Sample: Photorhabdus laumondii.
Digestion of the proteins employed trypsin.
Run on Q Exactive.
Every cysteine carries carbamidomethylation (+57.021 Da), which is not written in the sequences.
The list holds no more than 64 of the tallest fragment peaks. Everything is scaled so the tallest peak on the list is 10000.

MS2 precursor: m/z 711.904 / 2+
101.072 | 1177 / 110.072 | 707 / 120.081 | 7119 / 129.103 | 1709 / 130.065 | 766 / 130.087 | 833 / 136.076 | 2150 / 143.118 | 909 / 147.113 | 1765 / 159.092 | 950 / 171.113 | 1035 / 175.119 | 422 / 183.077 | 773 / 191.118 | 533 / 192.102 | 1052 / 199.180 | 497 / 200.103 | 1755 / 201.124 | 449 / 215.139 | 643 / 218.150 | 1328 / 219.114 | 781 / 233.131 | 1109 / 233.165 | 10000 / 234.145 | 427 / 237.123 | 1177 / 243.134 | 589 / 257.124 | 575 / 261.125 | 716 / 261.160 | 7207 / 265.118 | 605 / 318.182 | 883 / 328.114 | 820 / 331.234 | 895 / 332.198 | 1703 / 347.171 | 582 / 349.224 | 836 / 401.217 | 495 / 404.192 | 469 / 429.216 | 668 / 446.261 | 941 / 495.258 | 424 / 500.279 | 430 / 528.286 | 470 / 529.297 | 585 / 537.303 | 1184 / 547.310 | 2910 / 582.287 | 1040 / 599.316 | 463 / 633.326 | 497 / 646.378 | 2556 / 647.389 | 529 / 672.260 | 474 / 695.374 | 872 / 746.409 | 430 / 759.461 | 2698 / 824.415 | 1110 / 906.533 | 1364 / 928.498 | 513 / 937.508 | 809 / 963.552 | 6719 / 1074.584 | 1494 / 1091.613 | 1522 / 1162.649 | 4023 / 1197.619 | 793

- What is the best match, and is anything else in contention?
  LFAQGFLVTDIAK
Estimated probability: 0.99
Other possibilities: none found

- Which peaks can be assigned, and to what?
  101.072: imm(Q), 120.081: imm(F), 129.103: y1-H2O, 130.087: y1-NH3, 147.113: y1, 191.118: int. FA-CO, 200.103: int. AQ, 201.124: y2-NH3, 218.150: y2, 219.114: int. FA, 233.165: a2, 257.124: int. AQG, 261.160: b2, 318.182: int. GFL, 331.234: y3, 332.198: b3, 347.171: int. FAQ, 404.192: int. FAQG, 446.261: y4, 529.297: y5-H2O, 537.303: y10-H2O 2+, 547.310: y5, 646.378: y6, 647.389: y6 M+1, 759.461: y7, 906.533: y8, 963.552: y9, 1091.613: y10, 1162.649: y11

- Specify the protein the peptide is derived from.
  Transcriptional regulatory protein RcsB (rcsB, A0A6L9JKX3), residues 161 to 173.

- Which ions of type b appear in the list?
  b2 and b3.